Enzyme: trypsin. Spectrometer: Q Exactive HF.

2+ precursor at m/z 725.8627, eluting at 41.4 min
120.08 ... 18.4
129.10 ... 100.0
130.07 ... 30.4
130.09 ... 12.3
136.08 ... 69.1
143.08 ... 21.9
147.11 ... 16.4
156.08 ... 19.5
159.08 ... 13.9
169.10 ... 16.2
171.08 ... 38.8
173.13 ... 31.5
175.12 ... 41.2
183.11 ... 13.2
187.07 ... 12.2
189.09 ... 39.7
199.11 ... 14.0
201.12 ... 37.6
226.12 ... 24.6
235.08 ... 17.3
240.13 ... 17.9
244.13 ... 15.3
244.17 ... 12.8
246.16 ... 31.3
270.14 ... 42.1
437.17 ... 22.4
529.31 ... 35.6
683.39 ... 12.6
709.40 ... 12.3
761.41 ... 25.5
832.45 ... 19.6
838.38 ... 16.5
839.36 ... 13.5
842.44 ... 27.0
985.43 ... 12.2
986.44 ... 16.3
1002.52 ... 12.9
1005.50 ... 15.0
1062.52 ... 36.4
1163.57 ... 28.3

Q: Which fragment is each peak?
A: 175.12 y1+ | 529.31 y5+ | 842.44 y8+ | 1005.50 y9+ | 1062.52 y10+ | 1163.57 y11+ | 189.09 b2+ | 709.40 y7-H2O+ | 171.08 b2-H2O+ | 270.14 b3-H2O+ | 437.17 int TGYD | 136.08 immonium Y

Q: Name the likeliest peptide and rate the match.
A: STVTGYDPTPSGLR
Conf.: 0.99